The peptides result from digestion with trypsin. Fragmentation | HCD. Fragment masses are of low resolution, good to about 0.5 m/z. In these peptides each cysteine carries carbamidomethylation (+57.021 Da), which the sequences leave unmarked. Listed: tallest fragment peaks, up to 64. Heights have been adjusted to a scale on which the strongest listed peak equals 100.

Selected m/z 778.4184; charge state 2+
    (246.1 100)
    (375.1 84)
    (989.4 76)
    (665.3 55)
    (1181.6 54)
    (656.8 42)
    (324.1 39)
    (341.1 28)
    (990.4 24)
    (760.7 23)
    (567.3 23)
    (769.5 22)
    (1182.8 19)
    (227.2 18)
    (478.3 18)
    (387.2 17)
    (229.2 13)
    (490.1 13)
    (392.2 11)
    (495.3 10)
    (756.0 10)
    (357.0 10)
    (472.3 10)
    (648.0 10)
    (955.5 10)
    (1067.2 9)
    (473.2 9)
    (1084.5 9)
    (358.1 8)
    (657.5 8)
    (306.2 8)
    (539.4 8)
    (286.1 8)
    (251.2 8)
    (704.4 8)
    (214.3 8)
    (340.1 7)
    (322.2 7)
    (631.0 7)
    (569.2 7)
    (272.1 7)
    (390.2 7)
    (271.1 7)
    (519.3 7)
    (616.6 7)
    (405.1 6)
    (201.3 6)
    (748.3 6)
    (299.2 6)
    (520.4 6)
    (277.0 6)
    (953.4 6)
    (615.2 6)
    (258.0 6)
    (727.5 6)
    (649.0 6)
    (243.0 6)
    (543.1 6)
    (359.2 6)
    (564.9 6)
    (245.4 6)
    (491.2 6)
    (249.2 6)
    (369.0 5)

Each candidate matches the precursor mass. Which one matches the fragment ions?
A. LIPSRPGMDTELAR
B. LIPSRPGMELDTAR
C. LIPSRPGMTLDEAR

The peptide is LIPSRPGMTLDEAR (C).

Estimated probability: 0.99
Identified fragments: {"y2": 246.1, "y3": 375.1, "y9": 989.4, "y12++": 665.3, "b11": 1181.6, "b3": 324.1, "y9 iso1": 990.4, "b5": 567.3, "precursor-H2O++": 769.5, "b11 iso1": 1182.8, "b2": 227.2, "y4": 490.1, "y9++": 495.3, "b3-H2O": 306.2, "a5": 539.4, "b9": 953.4, "y4 iso1": 491.2}